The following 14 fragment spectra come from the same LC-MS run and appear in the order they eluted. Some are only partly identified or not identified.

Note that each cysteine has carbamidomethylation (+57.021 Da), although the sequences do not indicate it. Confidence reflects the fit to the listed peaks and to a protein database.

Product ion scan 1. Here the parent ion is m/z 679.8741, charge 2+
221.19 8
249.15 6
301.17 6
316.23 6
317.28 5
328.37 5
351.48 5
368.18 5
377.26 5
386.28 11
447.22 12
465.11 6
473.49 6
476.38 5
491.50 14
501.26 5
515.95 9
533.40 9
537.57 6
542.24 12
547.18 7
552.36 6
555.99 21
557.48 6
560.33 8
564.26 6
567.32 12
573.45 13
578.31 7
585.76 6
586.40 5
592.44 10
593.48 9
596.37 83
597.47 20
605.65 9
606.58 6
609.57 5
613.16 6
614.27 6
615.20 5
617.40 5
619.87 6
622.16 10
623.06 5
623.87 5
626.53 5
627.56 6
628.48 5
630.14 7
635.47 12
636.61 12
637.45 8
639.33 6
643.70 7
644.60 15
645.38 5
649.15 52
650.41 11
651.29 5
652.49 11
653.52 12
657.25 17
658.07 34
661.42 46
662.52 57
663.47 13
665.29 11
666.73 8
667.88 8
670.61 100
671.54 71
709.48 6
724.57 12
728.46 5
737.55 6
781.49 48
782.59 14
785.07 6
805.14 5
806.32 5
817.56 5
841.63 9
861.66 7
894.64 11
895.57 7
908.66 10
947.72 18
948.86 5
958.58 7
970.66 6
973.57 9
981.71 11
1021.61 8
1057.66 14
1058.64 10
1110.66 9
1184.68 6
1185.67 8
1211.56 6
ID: TFESIGKPLPNR
Confidence: 99%
Peak assignments:
m/z 221.19: a2
m/z 249.15: b2
m/z 368.18: y3-18
m/z 386.28: y3
m/z 447.22: b4-18
m/z 465.11: b4
m/z 491.50: y9^2+
m/z 555.99: y10^2+
m/z 560.33: b5-18
m/z 596.37: y5
m/z 597.47: y5 isotope
m/z 617.40: b6-18
m/z 635.47: b6
m/z 670.61: prec-18^2+
m/z 724.57: y6
m/z 781.49: y7
m/z 782.59: y7 isotope
m/z 894.64: y8
m/z 895.57: y8 isotope
m/z 973.57: b9
m/z 981.71: y9
m/z 1110.66: y10
m/z 1184.68: b11

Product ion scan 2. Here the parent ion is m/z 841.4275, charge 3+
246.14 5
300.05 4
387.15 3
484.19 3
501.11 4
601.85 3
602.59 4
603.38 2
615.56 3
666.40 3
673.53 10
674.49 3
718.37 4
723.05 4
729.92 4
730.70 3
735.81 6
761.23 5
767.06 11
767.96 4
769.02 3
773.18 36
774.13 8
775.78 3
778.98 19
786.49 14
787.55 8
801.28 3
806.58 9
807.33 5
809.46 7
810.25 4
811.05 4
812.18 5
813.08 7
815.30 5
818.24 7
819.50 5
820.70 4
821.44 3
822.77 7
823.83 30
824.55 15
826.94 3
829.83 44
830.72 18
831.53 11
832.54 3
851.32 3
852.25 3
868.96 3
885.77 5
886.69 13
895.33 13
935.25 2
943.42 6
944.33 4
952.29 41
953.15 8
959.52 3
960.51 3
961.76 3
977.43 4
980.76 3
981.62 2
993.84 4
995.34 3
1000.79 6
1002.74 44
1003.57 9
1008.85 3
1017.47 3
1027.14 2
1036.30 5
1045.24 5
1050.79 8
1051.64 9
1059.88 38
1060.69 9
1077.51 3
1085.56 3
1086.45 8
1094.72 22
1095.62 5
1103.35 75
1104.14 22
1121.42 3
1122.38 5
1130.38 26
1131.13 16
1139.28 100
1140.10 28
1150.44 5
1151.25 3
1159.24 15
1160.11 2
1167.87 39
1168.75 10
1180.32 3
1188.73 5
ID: STESNTNQDTNTTKDVIALKDVK
Confidence: 99%
Peak assignments:
m/z 246.14: y2
m/z 387.15: b4-18
m/z 673.53: y6
m/z 674.49: y6 isotope
m/z 723.05: y13^2+
m/z 778.98: y21^3+
m/z 786.49: y7
m/z 787.55: y7 isotope
m/z 895.33: y16^2+
m/z 952.29: y17^2+
m/z 977.43: b9
m/z 1002.74: y18^2+
m/z 1050.79: y19-18^2+
m/z 1059.88: y19^2+
m/z 1103.35: y20^2+
m/z 1139.28: b21^2+
m/z 1167.87: y21^2+

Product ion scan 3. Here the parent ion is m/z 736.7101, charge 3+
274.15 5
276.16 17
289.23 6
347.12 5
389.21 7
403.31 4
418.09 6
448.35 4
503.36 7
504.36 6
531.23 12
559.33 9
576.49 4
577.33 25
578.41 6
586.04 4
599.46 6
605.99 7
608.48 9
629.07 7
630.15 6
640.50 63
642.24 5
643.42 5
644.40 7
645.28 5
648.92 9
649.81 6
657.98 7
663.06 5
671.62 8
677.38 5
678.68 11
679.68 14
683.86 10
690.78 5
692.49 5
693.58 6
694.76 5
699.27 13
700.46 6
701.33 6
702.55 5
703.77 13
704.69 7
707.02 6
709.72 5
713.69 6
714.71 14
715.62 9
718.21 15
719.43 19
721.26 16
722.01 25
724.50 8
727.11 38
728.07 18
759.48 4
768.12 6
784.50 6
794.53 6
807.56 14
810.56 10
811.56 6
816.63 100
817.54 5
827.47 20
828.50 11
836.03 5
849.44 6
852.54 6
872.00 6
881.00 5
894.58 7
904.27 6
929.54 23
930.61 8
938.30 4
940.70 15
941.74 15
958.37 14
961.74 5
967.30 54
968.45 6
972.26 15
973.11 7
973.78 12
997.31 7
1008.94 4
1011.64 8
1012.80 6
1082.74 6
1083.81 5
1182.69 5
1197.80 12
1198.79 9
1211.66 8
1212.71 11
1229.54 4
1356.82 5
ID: VYGKEPPGTPPM(+15.99)TVPHLDTR
Confidence: 99%
Peak assignments:
m/z 276.16: y2
m/z 448.35: b4
m/z 559.33: b5-18
m/z 577.33: b5
m/z 578.41: b5 isotope
m/z 640.50: y11^2+
m/z 703.77: y19^3+
m/z 719.43: y13^2+
m/z 727.11: b14-18^2+
m/z 768.12: y14^2+
m/z 784.50: b15^2+
m/z 807.56: y15-18^2+
m/z 810.56: b8-18
m/z 811.56: b8-18 isotope
m/z 816.63: y15^2+
m/z 881.00: y16^2+
m/z 929.54: b9
m/z 930.61: b9 isotope
m/z 967.30: b18^2+
m/z 973.78: y18^2+
m/z 1182.69: y10

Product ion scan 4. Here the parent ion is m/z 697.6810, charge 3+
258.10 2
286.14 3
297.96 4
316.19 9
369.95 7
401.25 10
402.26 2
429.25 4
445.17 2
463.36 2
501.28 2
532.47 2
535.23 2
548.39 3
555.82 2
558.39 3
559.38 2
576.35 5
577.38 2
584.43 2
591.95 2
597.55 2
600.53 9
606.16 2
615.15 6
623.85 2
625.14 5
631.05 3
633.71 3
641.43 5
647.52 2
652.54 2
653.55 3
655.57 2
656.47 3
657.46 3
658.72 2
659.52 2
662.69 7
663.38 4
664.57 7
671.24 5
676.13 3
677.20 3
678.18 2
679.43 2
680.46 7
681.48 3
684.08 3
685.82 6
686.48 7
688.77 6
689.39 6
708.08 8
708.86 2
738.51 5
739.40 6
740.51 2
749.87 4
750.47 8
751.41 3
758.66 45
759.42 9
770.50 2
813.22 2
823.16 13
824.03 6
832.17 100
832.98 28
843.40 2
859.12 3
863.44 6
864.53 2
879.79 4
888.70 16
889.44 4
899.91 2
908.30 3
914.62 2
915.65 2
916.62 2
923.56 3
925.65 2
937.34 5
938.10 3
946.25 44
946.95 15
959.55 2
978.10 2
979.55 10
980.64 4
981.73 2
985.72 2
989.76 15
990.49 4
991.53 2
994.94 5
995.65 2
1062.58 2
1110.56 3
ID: LSDIFTSQHAQLSQQMTR
Confidence: 99%
Peak assignments:
m/z 316.19: b3
m/z 401.25: a4
m/z 429.25: b4
m/z 535.23: y4
m/z 576.35: b5
m/z 577.38: b5 isotope
m/z 600.53: y10^2+
m/z 663.38: y5
m/z 750.47: y6
m/z 751.41: y6 isotope
m/z 758.66: y13^2+
m/z 823.16: y14-18^2+
m/z 832.17: y14^2+
m/z 863.44: y7
m/z 864.53: y7 isotope
m/z 888.70: y15^2+
m/z 946.25: y16^2+
m/z 989.76: y17^2+
m/z 1062.58: y9

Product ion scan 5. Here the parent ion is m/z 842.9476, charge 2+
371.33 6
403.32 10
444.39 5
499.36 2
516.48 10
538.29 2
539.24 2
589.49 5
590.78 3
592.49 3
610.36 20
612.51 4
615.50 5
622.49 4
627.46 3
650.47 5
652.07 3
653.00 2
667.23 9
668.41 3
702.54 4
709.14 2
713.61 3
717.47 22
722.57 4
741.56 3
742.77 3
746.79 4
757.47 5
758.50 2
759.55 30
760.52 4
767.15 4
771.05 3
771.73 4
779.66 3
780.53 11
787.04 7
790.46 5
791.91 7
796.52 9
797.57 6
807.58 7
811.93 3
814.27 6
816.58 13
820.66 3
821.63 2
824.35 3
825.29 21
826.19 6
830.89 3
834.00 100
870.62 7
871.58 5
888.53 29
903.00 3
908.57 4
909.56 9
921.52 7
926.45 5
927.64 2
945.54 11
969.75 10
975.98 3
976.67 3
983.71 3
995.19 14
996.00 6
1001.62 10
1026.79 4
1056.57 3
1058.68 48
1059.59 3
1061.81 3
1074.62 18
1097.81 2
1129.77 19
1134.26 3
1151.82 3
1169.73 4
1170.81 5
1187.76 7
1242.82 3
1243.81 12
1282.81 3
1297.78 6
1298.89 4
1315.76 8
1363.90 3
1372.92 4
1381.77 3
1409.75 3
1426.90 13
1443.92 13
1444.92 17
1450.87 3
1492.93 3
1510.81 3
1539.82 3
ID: QIAENAGLEGSVIVER
Confidence: 99%
Peak assignments:
m/z 403.32: y3
m/z 499.36: y4-17
m/z 516.48: y4
m/z 538.29: b5-18
m/z 610.36: b6-17
m/z 615.50: y5
m/z 627.46: b6
m/z 702.54: y6
m/z 741.56: y7-18
m/z 759.55: y7
m/z 760.52: y7 isotope
m/z 780.53: b8-17
m/z 834.00: prec-18^2+
m/z 870.62: y8-18
m/z 888.53: y8
m/z 908.57: b9-18
m/z 909.56: b9-17
m/z 1001.62: y9
m/z 1058.68: y10
m/z 1059.59: y10 isotope
m/z 1129.77: y11
m/z 1169.73: b12
m/z 1243.81: y12
m/z 1282.81: b13
m/z 1363.90: b14-18
m/z 1381.77: b14
m/z 1426.90: y14-17
m/z 1443.92: y14
m/z 1492.93: b15-18
m/z 1510.81: b15

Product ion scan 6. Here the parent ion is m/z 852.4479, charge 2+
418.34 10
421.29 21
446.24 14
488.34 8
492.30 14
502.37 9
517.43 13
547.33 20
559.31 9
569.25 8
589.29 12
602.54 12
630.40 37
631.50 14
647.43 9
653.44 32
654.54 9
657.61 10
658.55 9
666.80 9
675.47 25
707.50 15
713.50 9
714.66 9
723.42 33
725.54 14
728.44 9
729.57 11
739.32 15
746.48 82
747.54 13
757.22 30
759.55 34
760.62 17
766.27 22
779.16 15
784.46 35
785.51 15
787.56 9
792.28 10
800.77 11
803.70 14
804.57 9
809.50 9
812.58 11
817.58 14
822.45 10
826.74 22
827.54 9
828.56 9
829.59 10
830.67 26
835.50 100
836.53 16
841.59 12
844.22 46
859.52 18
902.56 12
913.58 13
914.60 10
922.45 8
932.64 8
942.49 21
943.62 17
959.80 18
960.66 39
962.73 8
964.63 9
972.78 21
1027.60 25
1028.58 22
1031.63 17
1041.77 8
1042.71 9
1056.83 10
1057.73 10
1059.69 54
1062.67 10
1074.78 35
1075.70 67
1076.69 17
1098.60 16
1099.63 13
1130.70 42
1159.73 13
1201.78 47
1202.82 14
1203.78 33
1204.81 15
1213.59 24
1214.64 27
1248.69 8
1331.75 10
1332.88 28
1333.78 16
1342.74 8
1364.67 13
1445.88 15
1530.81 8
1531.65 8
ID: MQIEKDTVEIVSGVR
Confidence: 90%
Peak assignments:
m/z 418.34: y4
m/z 502.37: b4
m/z 517.43: y5
m/z 630.40: y6 or b5
m/z 728.44: b6-17
m/z 759.55: y7
m/z 760.62: y7 isotope
m/z 959.80: y9
m/z 1074.78: y10
m/z 1331.75: y12

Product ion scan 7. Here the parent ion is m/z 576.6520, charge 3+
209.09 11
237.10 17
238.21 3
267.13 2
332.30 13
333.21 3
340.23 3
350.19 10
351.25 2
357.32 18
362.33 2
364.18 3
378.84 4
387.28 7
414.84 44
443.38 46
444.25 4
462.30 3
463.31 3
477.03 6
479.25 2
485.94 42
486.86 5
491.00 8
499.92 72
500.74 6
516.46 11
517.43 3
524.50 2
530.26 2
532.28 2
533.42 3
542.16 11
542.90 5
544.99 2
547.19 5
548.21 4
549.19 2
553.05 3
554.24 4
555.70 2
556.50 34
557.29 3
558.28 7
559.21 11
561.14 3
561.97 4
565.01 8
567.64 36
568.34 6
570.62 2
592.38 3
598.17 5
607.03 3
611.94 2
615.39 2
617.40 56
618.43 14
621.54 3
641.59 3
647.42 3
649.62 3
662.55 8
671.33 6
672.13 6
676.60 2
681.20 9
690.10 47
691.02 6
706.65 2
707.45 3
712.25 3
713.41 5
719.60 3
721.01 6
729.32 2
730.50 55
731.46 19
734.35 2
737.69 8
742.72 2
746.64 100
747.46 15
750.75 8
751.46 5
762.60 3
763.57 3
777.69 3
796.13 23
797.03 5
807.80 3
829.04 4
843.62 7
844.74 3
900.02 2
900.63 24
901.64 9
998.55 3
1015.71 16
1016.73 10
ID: HVIPEHDGLITEVLR
Confidence: 99%
Peak assignments:
m/z 209.09: a2
m/z 237.10: b2
m/z 332.30: b3-18
m/z 350.19: b3
m/z 351.25: b3 isotope
m/z 357.32: b6^2+
m/z 387.28: y3
m/z 414.84: b7^2+
m/z 443.38: b8^2+
m/z 499.92: b9^2+
m/z 516.46: y4
m/z 517.43: y4 isotope
m/z 556.50: b10^2+
m/z 617.40: y5
m/z 618.43: y5 isotope
m/z 681.20: y12-18^2+
m/z 690.10: y12^2+
m/z 730.50: y6
m/z 731.46: y6 isotope
m/z 737.69: y13-18^2+
m/z 746.64: y13^2+
m/z 796.13: y14^2+
m/z 843.62: y7
m/z 844.74: y7 isotope
m/z 900.63: y8
m/z 901.64: y8 isotope
m/z 998.55: b9
m/z 1015.71: y9
m/z 1016.73: y9 isotope

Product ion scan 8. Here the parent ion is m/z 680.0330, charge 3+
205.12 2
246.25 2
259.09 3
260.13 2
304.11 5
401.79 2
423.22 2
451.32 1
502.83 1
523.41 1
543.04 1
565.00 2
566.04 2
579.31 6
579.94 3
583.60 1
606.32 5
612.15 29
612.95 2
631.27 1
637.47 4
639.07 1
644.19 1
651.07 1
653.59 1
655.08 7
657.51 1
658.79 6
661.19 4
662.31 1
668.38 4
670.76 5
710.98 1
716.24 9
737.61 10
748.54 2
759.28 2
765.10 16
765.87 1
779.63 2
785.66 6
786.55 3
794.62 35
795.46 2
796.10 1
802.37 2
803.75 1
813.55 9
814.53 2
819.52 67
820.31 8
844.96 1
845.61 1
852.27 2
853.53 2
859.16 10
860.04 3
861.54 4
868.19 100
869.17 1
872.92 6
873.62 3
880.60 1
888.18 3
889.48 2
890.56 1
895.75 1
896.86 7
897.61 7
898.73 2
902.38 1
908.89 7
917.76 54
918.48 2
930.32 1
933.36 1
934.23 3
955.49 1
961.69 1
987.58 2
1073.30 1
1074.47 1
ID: GFVFNTVDIKDGELKEVK
Confidence: 99%
Peak assignments:
m/z 304.11: b3
m/z 401.79: y7^2+
m/z 579.94: y10^2+
m/z 612.15: y16^3+
m/z 637.47: y11^2+
m/z 737.61: y13^2+
m/z 765.10: b7
m/z 794.62: y14^2+
m/z 859.16: y15-18^2+
m/z 868.19: y15^2+
m/z 896.86: b16^2+
m/z 917.76: y16^2+

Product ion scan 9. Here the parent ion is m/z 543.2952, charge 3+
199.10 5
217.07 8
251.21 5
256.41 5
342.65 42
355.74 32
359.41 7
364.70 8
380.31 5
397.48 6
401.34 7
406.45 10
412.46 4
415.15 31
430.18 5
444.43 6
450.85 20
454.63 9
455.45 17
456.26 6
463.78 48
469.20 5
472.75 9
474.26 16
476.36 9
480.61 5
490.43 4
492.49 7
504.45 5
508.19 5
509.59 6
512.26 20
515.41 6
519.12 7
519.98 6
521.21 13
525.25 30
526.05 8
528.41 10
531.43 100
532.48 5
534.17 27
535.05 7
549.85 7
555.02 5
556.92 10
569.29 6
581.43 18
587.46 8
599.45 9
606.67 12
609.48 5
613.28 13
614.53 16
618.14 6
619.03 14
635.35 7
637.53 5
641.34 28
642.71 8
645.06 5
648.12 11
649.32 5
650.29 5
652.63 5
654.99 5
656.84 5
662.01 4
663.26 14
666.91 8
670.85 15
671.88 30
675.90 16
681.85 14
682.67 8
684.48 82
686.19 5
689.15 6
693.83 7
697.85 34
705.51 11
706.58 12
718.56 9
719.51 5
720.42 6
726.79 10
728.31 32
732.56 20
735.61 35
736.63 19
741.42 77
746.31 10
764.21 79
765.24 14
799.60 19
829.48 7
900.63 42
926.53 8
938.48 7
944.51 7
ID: HIFNSETDPITLIK
Confidence: 99%
Peak assignments:
m/z 251.21: b2
m/z 342.65: y6^2+
m/z 364.70: b6^2+
m/z 415.15: b7^2+
m/z 450.85: y8^2+
m/z 463.78: b8-18^2+
m/z 472.75: b8^2+
m/z 474.26: y4
m/z 512.26: b4
m/z 515.41: y9^2+
m/z 521.21: b9^2+
m/z 587.46: y5
m/z 599.45: b5
m/z 675.90: b12-18^2+
m/z 684.48: y6
m/z 728.31: b6
m/z 732.56: b13-18^2+
m/z 741.42: b13^2+
m/z 746.31: y13^2+
m/z 799.60: y7
m/z 829.48: b7
m/z 900.63: y8
m/z 944.51: b8

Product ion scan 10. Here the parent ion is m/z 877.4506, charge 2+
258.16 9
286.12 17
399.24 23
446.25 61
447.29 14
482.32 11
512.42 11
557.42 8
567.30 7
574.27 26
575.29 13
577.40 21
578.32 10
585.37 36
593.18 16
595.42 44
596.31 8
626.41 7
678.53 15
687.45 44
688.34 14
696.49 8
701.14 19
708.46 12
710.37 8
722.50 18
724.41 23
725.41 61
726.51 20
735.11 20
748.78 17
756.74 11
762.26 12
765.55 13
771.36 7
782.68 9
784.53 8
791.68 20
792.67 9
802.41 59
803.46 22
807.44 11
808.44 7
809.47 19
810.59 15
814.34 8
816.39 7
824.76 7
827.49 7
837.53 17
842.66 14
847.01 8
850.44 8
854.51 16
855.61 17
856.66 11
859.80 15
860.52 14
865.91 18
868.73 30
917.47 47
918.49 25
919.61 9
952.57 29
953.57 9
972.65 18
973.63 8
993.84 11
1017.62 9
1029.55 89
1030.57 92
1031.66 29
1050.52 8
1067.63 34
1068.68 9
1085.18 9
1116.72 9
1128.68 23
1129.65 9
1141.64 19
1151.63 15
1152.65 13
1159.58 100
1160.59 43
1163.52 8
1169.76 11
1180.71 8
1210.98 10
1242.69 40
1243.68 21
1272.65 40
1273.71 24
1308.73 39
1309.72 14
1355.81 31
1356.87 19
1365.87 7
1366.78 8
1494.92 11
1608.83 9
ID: (-17.03)-QLEKIELDDIQPSSR
Confidence: 99%
Peak assignments:
m/z 446.25: y4
m/z 447.29: y4 isotope
m/z 482.32: b4
m/z 557.42: y5-17
m/z 567.30: a5
m/z 574.27: y5
m/z 575.29: y5 isotope
m/z 577.40: b5-18
m/z 595.42: b5
m/z 596.31: b5 isotope
m/z 687.45: y6
m/z 688.34: y6 isotope
m/z 696.49: a6
m/z 701.14: y12^2+
m/z 724.41: b6
m/z 765.55: y13^2+
m/z 784.53: y7-18
m/z 802.41: y7
m/z 803.46: y7 isotope
m/z 809.47: a7
m/z 837.53: b7
m/z 868.73: prec-18^2+
m/z 917.47: y8
m/z 918.49: y8 isotope
m/z 952.57: b8
m/z 953.57: b8 isotope
m/z 1030.57: y9
m/z 1031.66: y9 isotope
m/z 1050.52: b9-17
m/z 1067.63: b9
m/z 1068.68: b9 isotope
m/z 1159.58: y10
m/z 1160.59: y10 isotope
m/z 1163.52: b10-17
m/z 1180.71: b10
m/z 1272.65: y11
m/z 1273.71: y11 isotope
m/z 1308.73: b11
m/z 1309.72: b11 isotope

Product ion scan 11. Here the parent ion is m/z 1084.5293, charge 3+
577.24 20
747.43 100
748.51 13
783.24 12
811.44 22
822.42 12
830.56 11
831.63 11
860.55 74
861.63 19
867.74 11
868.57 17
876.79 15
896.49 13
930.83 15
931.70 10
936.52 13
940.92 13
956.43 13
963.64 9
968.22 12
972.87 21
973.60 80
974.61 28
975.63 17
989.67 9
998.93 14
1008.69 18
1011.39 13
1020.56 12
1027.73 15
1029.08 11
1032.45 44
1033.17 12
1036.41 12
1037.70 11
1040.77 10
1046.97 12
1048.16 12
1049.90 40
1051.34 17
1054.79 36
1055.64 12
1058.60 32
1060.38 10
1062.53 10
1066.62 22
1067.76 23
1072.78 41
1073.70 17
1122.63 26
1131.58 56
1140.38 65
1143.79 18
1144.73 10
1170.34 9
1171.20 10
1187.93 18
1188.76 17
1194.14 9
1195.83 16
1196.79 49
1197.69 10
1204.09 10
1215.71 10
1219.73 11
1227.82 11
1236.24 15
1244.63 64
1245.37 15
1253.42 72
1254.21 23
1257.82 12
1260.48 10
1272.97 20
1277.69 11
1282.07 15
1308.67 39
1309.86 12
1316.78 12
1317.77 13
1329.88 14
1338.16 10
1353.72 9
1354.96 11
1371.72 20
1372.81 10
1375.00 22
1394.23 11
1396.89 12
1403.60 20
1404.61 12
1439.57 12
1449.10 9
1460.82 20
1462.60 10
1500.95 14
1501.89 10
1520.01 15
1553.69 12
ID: NVNNNHEPIYISGNNAENNAVIIGLEDWK
Confidence: 99%
Peak assignments:
m/z 577.24: y4
m/z 747.43: y6
m/z 748.51: y6 isotope
m/z 822.42: b7
m/z 860.55: y7
m/z 861.63: y7 isotope
m/z 940.92: b17^2+
m/z 973.60: y8
m/z 974.61: y8 isotope
m/z 1029.08: y19^2+
m/z 1032.45: b9
m/z 1054.79: b19^2+
m/z 1072.78: y9
m/z 1073.70: y9 isotope
m/z 1140.38: b21^2+
m/z 1143.79: y10
m/z 1144.73: y10 isotope
m/z 1196.79: b22^2+
m/z 1215.71: y22^2+
m/z 1253.42: b23^2+
m/z 1257.82: y11
m/z 1308.67: b11
m/z 1309.86: b11 isotope
m/z 1338.16: b25^2+
m/z 1353.72: y12-18
m/z 1371.72: y12
m/z 1372.81: y12 isotope
m/z 1500.95: y13
m/z 1501.89: y13 isotope
m/z 1520.01: y27^2+

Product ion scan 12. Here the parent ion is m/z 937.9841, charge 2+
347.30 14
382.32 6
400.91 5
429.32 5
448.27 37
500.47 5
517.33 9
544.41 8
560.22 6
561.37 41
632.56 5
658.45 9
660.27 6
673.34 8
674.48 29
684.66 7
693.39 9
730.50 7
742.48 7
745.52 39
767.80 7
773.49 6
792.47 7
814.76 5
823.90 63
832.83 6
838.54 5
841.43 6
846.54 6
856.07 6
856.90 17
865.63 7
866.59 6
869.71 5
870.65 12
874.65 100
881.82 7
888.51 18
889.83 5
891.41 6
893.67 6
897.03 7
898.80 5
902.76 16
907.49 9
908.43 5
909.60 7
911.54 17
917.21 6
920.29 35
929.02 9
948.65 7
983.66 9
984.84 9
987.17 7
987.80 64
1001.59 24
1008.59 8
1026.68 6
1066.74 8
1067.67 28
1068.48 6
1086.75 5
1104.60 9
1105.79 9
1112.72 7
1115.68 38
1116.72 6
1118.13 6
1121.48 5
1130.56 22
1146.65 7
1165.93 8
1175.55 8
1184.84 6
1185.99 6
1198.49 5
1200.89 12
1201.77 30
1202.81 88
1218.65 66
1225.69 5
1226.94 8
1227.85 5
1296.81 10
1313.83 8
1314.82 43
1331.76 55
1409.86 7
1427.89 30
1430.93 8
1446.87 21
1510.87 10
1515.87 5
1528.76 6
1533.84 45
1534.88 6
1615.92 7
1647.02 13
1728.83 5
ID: VEISDESQIEALLTAEK
Confidence: 50%
Other contenders: VEISDESQLEALLTAEK [50%]
Peak assignments (first sequence):
m/z 347.30: y3
m/z 429.32: b4
m/z 448.27: y4
m/z 561.37: y5
m/z 673.34: b6
m/z 674.48: y6
m/z 742.48: b7-18
m/z 745.52: y7
m/z 823.90: y15^2+
m/z 870.65: b8-18
m/z 874.65: y8
m/z 888.51: b8
m/z 929.02: prec-18^2+
m/z 983.66: b9-18
m/z 987.80: y9
m/z 1001.59: b9
m/z 1112.72: b10-18
m/z 1115.68: y10
m/z 1116.72: y10 isotope
m/z 1130.56: b10
m/z 1201.77: b11
m/z 1202.81: y11
m/z 1296.81: b12-18
m/z 1313.83: y12-18
m/z 1314.82: b12
m/z 1331.76: y12
m/z 1409.86: b13-18
m/z 1427.89: b13
m/z 1446.87: y13
m/z 1510.87: b14-18
m/z 1515.87: y14-18
m/z 1528.76: b14
m/z 1533.84: y14
m/z 1534.88: y14 isotope
m/z 1647.02: y15
m/z 1728.83: b16

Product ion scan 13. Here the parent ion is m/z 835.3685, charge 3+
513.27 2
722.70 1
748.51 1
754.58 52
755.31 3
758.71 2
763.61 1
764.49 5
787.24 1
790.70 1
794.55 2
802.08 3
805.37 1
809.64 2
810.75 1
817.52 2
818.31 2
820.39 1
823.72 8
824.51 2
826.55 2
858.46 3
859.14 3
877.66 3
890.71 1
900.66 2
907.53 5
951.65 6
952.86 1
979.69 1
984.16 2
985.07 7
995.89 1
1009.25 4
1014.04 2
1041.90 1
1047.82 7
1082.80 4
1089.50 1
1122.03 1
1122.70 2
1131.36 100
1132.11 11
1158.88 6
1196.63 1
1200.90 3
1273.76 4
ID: NEPFDWLSYWTDECHYTLK
Confidence: 90%
Peak assignments:
m/z 754.58: y17^3+
m/z 802.08: y12^2+
m/z 858.46: y13^2+
m/z 951.65: y14^2+
m/z 1009.25: y15^2+
m/z 1082.80: y16^2+
m/z 1131.36: y17^2+

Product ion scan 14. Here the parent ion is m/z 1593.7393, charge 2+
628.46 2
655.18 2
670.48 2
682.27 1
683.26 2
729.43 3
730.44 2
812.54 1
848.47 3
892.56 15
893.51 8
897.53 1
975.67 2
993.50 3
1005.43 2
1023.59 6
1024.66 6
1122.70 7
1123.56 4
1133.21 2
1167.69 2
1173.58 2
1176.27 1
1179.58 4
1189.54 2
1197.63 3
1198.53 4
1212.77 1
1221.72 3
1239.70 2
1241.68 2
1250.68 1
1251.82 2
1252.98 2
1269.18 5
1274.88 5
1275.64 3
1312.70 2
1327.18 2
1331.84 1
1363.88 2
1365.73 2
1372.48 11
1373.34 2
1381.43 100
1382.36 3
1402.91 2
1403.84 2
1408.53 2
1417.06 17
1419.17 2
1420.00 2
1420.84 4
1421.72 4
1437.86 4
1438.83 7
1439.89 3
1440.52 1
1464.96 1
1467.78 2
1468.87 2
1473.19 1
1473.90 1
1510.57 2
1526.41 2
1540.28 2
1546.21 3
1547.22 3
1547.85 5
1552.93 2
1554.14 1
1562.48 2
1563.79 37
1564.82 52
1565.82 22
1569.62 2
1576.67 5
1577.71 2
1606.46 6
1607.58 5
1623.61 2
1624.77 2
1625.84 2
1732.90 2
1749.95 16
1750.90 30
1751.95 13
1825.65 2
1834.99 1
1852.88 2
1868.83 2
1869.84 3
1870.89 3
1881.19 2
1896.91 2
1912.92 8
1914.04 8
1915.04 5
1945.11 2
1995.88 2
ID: NQLAPGTEGGFTTYWPTNEVMPIFDAAMK
Confidence: 90%
Peak assignments:
m/z 892.56: y8
m/z 893.51: y8 isotope
m/z 1023.59: y9
m/z 1122.70: y10
m/z 1123.56: y10 isotope
m/z 1420.84: b14-17
m/z 1421.72: b14-17 isotope
m/z 1437.86: b14
m/z 1563.79: y14
m/z 1749.95: y15
m/z 1912.92: y16
m/z 1914.04: y16 isotope

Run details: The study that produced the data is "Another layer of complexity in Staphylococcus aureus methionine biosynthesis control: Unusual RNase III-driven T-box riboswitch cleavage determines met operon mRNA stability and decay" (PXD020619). The sample comes from Staphylococcus aureus subsp. aureus str. Newman. Recorded for this sample: strain: Newman; material: cells; medium: chemically defined medium without methionine; treatment: methionine addition after methionine deprivation; dose: 10 mM methionine; time: 240 min after methionine addition; method: Orbitrap Elite, label-free. Proteins were subjected to digestion with trypsin. Fragmented using CID. Fragments were measured at unit resolution, so match them within 0.5 m/z.